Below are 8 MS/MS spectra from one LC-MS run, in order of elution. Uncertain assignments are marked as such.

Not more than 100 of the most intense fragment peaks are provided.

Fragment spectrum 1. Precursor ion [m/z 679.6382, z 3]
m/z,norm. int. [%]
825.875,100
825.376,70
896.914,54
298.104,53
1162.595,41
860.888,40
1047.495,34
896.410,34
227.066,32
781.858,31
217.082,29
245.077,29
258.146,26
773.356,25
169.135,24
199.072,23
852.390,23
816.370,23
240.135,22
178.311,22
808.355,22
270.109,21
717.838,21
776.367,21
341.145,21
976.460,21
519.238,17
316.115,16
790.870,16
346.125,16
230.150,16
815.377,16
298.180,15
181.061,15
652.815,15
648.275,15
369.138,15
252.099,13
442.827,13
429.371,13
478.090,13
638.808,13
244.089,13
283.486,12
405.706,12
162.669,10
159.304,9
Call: EDAASEEEKAAEKENEEK isolated at M+1 (prob. 0.99)
Matched intensity: 65%; Taxon: Zalophus californianus; Order taken from the database: E1-D2, E8-K9, A11-E12, E16-K18
Assigned peaks:
mz,ion
217.082,a2+
227.066,b2-H2O+
244.089,int(EN)
245.077,b2+
258.146,y2-H2O+
298.104,b3-H2O+
316.115,b3+
346.125,int(SEE)
369.138,b4-H2O+
519.238,y4+
648.275,y5+
652.815,y11++
773.356,y13-NH3++
776.367,y6+
781.858,y13++
816.370,b15++
825.376,y14++
825.875,y14++ iso1
852.390,y15-NH3++
860.888,y15++
896.410,y16++
896.914,y16++ iso1
976.460,y8+
1047.495,y9+

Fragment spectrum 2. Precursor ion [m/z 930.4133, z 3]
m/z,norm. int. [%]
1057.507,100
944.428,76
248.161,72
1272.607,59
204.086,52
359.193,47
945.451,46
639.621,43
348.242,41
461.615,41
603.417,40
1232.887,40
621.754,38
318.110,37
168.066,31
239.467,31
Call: GTSDGDSHAKDSQETSQLDDHSIETK isolated at M+1 (prob. 0.60)
Assigned peaks:
mz,ion
248.161,y2+
359.193,y3-H2O+
944.428,y8+
1057.507,y9+
1272.607,y11+

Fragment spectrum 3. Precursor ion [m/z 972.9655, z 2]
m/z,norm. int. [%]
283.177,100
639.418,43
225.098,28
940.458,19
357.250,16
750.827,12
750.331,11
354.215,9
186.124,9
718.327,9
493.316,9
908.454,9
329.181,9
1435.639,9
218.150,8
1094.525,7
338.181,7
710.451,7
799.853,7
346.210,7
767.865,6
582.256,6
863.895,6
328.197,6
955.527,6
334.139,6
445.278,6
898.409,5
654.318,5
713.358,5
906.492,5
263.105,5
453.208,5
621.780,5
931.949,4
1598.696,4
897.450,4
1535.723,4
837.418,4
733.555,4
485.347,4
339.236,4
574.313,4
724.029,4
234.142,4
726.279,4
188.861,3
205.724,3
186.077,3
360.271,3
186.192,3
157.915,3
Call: SHLDEVREQM(ox)EEVQAK isolated at M+1 (prob. 0.99)
Matched intensity: 34%; Taxon: Zalophus californianus; Order taken from the database: S1-H2, V6-R7, E8-Q9, M10-E11, A15-K16
Assigned peaks:
mz,ion
218.150,y2+
225.098,b2+
328.197,y3-H2O+
329.181,y3-NH3+
338.181,b3+
346.210,y3+
445.278,y4+
453.208,b4+
574.313,y5+
582.256,b5+
750.331,b12++
750.827,b12++ iso1
799.853,b13++
837.418,b7+
863.895,b14++
940.458,p-CH4SO++
1094.525,b9+
1435.639,b12-CH4SO+
1598.696,b13+

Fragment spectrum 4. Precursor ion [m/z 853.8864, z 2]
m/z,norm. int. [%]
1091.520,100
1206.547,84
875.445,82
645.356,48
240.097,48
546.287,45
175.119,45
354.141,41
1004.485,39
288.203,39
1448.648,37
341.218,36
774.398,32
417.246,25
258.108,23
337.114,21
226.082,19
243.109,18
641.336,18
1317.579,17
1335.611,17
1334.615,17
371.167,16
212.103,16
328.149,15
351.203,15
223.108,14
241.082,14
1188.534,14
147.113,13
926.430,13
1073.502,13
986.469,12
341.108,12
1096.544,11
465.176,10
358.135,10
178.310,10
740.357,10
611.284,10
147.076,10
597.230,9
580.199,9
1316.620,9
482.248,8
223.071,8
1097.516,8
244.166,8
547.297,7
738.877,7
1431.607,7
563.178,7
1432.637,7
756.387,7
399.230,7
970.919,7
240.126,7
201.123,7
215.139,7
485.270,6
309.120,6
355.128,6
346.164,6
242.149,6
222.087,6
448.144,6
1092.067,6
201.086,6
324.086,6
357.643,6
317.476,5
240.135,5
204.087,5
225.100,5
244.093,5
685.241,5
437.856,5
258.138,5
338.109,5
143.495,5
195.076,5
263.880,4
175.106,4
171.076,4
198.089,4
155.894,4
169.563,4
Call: EQNQDSETEVEELR isolated at M+1 (prob. 0.99)
Matched intensity: 64%; Taxon: Zalophus californianus; Order taken from the database: E1-Q2
Assigned peaks:
mz,ion
175.119,y1+
240.097,b2-H2O+
241.082,b2-NH3+
243.109,int(QN)
244.093,int(QD)
258.108,b2+
288.203,y2+
354.141,b3-H2O+
355.128,b3-NH3+
358.135,int(NQD)
371.167,int(QNQ)
399.230,y3-H2O+
417.246,y3+
546.287,y4+
597.230,b5-H2O+
645.356,y5+
685.241,b6-NH3+
756.387,y6-H2O+
774.398,y6+
875.445,y7+
986.469,y8-H2O+
1004.485,y8+
1073.502,y9-H2O+
1091.520,y9+
1188.534,y10-H2O+
1206.547,y10+
1317.579,y11-NH3+
1334.615,y11+
1335.611,y11+ iso1
1448.648,y12+

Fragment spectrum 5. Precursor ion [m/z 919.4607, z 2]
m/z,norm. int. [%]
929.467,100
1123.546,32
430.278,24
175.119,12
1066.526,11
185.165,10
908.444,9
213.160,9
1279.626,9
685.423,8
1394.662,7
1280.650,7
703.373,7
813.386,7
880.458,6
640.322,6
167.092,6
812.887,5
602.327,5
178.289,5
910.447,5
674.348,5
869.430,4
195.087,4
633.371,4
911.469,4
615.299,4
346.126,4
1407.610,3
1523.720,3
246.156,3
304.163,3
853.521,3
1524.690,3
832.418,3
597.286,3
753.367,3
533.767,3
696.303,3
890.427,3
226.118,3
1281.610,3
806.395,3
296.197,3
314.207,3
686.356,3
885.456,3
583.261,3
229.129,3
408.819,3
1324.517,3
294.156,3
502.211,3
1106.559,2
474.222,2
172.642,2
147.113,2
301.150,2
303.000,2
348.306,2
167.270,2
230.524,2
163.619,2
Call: VLTEDGVGHPETGDAIAR isolated at M+1 (prob. 0.99)
Matched intensity: 75%; Taxon: Zalophus californianus; Order taken from the database: G13-D14, A15-I16
Assigned peaks:
mz,ion
167.092,int(GH-CO)
175.119,y1+
185.165,a2+
195.087,int(GH)
213.160,b2+
229.129,y2-NH3+
246.156,y2+
294.156,int(VGH)
296.197,b3-H2O+
314.207,b3+
346.126,int(TED)
430.278,y4+
533.767,y10++
597.286,b6-H2O+
602.327,y6+
615.299,b6+
640.322,y13++
703.373,y7+
812.887,y16++
813.386,y16++ iso1
832.418,y8+
869.430,y17++
890.427,b9-H2O+
908.444,b9+
910.447,p-NH3++
929.467,y9+
1066.526,y10+
1123.546,y11+
1279.626,y13+
1394.662,y14+
1523.720,y15+

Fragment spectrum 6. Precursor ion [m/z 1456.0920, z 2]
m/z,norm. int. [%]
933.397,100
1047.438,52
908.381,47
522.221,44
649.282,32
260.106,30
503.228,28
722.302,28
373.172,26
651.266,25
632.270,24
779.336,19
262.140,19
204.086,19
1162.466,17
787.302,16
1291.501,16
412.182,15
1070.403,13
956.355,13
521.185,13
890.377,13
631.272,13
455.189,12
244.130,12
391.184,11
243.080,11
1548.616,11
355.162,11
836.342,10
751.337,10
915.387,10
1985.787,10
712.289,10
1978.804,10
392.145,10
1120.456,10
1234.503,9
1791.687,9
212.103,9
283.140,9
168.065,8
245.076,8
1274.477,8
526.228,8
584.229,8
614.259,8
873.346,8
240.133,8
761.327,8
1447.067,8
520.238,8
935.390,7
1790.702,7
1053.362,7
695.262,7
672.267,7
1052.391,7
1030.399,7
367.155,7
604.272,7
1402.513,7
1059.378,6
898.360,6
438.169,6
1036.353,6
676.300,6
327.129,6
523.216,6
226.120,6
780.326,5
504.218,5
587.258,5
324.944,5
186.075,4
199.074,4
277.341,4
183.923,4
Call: MQKDEFEPDNQEQEDNPNAEMEDK isolated at M+1 (prob. 0.98)
Matched intensity: 70%; Taxon: Zalophus californianus; Order taken from the database: M1-Q2, K3-D4, P8-D9, E12-Q13, D23-K24
Assigned peaks:
mz,ion
212.103,int(NP)
243.080,b2-NH3+
244.130,y2-H2O+
245.076,int(DE)
260.106,b2+
262.140,y2+
283.140,int(PNA)
327.129,int(PDN)
373.172,y3-H2O+
391.184,y3+
392.145,int(DEF)
412.182,int(PNAE)
455.189,int(PDNQ)
503.228,b4+
520.238,int(KDEF)
521.185,int(DEFE)
522.221,y4+
584.229,int(PDNQE)
604.272,a5+
614.259,b5-H2O+
632.270,b5+
651.266,y5+
672.267,int(PNAEME)
712.289,int(PDNQEQ)
722.302,y6+
761.327,b6-H2O+
779.336,b6+
836.342,y7+
890.377,b7-H2O+
908.381,b7+
915.387,y8-H2O+
933.397,y8+
1047.438,y9+
1120.456,b9+
1162.466,y10+
1234.503,b10+
1274.477,y11-NH3+
1291.501,y11+
1447.067,p-NH3++
1548.616,y13+
1790.702,y15+

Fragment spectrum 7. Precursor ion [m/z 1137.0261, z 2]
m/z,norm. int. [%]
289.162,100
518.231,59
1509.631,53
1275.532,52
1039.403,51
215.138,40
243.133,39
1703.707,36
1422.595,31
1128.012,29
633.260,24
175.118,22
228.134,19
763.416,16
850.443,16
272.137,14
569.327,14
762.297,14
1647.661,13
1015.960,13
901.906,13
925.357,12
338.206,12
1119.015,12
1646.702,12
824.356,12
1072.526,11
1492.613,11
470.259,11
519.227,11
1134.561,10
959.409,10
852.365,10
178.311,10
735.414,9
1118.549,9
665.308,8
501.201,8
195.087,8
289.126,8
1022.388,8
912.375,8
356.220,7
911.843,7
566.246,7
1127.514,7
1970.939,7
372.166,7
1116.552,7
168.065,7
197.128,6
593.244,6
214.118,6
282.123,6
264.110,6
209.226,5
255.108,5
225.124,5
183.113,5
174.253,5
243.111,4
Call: EIINVGHSFHVNYEDNDNR isolated at M+1 (prob. 0.99)
Matched intensity: 80%; Taxon: Zalophus californianus; Order taken from the database: E1-I2, N16-D17
Assigned peaks:
mz,ion
175.118,y1+
195.087,int(GH)
214.118,int(NV)
215.138,a2+
225.124,b2-H2O+
228.134,int(IN)
243.133,b2+
272.137,y2-NH3+
289.162,y2+
338.206,b3-H2O+
356.220,b3+
372.166,int(HSF)
470.259,b4+
501.201,y4-NH3+
518.231,y4+
569.327,b5+
633.260,y5+
735.414,a7+
762.297,y6+
763.416,b7+
850.443,b8+
852.365,y14++
901.906,y15++
925.357,y7+
1022.388,y8-NH3+
1039.403,y8+
1116.552,b10-H2O+
1127.514,p-H2O++
1128.012,p-NH3++
1134.561,b10+
1275.532,y10+
1422.595,y11+
1492.613,y12-NH3+
1509.631,y12+
1646.702,y13+
1703.707,y14+

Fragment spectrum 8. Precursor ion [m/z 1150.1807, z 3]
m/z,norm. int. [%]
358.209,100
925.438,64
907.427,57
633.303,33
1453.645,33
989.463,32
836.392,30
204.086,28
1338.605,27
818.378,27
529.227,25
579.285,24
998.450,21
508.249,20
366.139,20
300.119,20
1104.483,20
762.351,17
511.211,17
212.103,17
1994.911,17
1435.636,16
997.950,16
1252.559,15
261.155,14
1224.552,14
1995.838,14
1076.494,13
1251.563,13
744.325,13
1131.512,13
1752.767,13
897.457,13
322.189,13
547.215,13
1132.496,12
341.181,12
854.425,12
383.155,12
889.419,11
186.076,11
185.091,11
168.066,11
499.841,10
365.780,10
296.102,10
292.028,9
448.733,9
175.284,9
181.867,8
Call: ALHGEATSSAPSDTQPGGTNTESFDNLESGMPNK isolated at M+1 (prob. 0.65); else ALHGEATSSAPSDTQPGGTN(deam)TESFDNLESGMPNK (prob. 0.20)
Deamidation and a 13C precursor both add about 1 Da.
Taxon: Zalophus californianus
Assigned peaks for the first candidate:
mz,ion
185.091,int(PS)
212.103,int(PN)
261.155,y2+
300.119,int(PSD)
322.189,b3+
341.181,y3-NH3+
358.209,y3+
508.249,b5+
529.227,int(PSDTQ)
579.285,b6+
633.303,y6+
744.325,y7-H2O+
762.351,y7+
836.392,b9-H2O+
907.427,b10-H2O+
925.438,b10+
989.463,y9+
997.950,y19++
998.450,y19++ iso1
1104.483,y10+
1224.552,b13+
1251.563,y11+
1252.559,y11+ iso1
1338.605,y12+
1435.636,b15-H2O+
1453.645,b15+
1994.911,y19+

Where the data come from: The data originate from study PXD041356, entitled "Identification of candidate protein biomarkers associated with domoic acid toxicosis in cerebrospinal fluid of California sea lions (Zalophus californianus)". Sample organism: Zalophus californianus. Sample details: material: cerebrospinal fluid; setting: stranded animals in rehabilitation, collected post-mortem. The proteins had been digested by trypsin. Data were collected on Orbitrap Fusion Lumos.